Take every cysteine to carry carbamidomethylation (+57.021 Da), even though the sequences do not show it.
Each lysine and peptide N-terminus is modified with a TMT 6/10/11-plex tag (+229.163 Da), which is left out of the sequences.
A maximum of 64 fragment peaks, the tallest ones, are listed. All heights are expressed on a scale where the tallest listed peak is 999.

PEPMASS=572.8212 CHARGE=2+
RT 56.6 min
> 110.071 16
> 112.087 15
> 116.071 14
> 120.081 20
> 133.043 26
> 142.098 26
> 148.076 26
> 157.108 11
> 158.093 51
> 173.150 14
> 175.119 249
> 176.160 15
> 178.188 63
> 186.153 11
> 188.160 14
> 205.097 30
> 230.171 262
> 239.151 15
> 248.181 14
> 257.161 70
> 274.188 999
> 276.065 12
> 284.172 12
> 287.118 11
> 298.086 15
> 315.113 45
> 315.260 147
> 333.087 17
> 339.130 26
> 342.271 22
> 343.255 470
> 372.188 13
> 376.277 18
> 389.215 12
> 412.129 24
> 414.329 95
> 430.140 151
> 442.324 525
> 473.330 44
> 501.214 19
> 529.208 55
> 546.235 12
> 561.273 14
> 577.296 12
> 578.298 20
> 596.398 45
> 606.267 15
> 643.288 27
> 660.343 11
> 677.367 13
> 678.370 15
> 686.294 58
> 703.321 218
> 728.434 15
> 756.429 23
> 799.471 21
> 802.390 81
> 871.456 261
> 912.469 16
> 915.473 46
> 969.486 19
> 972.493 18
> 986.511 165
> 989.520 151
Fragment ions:
112.087	imm. R-17
133.043	imm. C(cam)
157.108	y1-18
158.093	y1-17
175.119	y1
230.171	intact tag
257.161	y2-17
274.188	y2
276.065	internal CD
315.113	internal PGC
315.260	a1
333.087	internal GCD
343.255	b1
372.188	y3-17
389.215	y3
414.329	a2
430.140	internal PGCD
442.324	b2
529.208	internal PGCDV
596.398	b4
606.267	y5
686.294	y6-17
703.321	y6
728.434	a5
756.429	b5
802.390	y7
871.456	b6
Possible sequences:
* LVPGCDVR | secure
Formula: C46[13C]4H86N13[15N]O14S
Theoretical neutral mass: 1143.6273 Da
Precursor error: +0.5 ppm
Explained intensity: 79%
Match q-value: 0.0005
Protein match: Hexokinase-2 (HK2, P52789)
Location: 434-441
Taxon: Homo sapiens
Precursor neutral mass: 1143.628 Da
Stretches of unproven order: none

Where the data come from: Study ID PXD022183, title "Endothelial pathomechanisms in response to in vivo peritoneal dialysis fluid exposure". Taxon: Homo sapiens. Enzyme used for proteolysis: trypsin. Run on Q Exactive, fragmented with HCD.